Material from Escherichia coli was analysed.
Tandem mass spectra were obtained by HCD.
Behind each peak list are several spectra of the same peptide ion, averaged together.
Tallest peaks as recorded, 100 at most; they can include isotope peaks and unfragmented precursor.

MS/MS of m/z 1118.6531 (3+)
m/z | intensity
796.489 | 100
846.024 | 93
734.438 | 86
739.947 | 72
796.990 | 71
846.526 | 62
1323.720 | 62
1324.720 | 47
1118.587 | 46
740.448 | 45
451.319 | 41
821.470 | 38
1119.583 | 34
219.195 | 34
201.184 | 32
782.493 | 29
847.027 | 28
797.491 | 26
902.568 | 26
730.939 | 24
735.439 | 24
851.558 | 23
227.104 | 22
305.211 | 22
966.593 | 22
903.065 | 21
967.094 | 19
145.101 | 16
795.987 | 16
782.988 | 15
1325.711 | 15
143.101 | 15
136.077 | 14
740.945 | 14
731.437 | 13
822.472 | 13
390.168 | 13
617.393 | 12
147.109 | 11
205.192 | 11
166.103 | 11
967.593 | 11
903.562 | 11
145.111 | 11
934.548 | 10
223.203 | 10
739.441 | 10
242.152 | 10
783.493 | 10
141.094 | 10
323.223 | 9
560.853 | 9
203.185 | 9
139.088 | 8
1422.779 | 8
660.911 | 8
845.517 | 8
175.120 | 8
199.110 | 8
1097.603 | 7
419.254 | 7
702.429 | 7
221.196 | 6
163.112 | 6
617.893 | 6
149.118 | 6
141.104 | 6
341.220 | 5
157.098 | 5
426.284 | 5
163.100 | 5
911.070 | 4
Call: (itraq8)-NK(itraq8)PATLSTGLVIQVPEYLSPGEK(itraq8)
Est. probability: 99%
Alternatives: none in contention
Modifications: an iTRAQ 8-plex tag on the N-terminus, an iTRAQ 8-plex tag on K2 and an iTRAQ 8-plex tag on K23 | Chemical formula: C131[13C]21H253N36[15N]3O44 | Calculated mass: 3352.9374 Da | Bonds covered: 15 of 22 | Protein: Elongation factor P-like protein (yeiP, P0A6N8) | Position in protein: 153-175 | Residues the ladder does not order: P3-T5, T8-G9, P15-Y17, P20-E22
Identified fragments:
y1 451.32
y4 734.44
y5 821.47
y6 934.55
y9 1323.72
y10 1422.78
b1 419.25
b2 851.56
b2²⁺ 426.28
b5²⁺ 560.85
b6²⁺ 617.39
b7²⁺ 660.91
b9²⁺ 739.95
b10²⁺ 796.49
b11²⁺ 846.02
b12²⁺ 902.57
b13²⁺ 966.59
b8-H2O²⁺ 702.43
b9-H2O²⁺ 730.94
internal-PE-CO 199.11
internal-PE 227.10
internal-IQ 242.15
internal-VIQ 341.22
internal-PEY 390.17
immonium Y 136.08
cleaved tag 305.21
b6²⁺ M+1 617.89
b9-H2O²⁺ M+1 731.44
y4 M+1 735.44
b9²⁺ M+1 740.45
b9²⁺ M+2 740.95
b10²⁺ M+1 796.99
b10²⁺ M+2 797.49
y5 M+1 822.47
b11²⁺ M+1 846.53
b11²⁺ M+2 847.03
b12²⁺ M+1 903.07
b12²⁺ M+2 903.56
b13²⁺ M+1 967.09
b13²⁺ M+2 967.59
y9 M+1 1324.72
y9 M+2 1325.71